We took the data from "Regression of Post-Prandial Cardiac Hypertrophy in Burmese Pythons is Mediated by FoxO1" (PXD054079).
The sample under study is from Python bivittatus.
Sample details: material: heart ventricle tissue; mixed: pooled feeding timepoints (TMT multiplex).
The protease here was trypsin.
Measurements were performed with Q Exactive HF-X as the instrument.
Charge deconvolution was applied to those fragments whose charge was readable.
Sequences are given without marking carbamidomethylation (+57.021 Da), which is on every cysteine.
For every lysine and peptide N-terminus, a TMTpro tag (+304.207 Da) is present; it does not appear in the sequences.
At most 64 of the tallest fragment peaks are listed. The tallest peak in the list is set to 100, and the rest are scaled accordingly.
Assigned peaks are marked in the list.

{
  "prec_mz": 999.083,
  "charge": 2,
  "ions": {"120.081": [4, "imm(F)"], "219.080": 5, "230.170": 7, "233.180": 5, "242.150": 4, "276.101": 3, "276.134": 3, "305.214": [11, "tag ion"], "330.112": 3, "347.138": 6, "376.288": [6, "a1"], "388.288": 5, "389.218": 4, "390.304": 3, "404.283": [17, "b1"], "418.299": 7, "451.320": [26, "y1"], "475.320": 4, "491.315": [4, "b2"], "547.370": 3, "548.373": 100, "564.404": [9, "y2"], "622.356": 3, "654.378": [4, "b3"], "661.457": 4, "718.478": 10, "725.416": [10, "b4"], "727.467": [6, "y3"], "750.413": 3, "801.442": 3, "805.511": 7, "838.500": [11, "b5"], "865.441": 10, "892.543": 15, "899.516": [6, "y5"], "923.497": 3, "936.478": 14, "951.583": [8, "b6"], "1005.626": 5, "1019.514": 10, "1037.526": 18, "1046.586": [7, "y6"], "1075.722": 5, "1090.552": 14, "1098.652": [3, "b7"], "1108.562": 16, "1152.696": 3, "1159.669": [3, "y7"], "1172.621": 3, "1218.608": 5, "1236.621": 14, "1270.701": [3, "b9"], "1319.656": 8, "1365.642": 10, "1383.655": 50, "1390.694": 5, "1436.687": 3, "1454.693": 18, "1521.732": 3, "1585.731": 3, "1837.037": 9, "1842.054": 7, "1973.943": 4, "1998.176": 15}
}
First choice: VSYALLFGDYLK
Confidence in the match: 0.99
Modified residues: only the fixed ones | Explained intensity: 23% | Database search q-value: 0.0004 | Protein match: Protein sel-1 homolog 1 (SEL1L, A0A9F2WH90) | Order taken from the database: G8-D9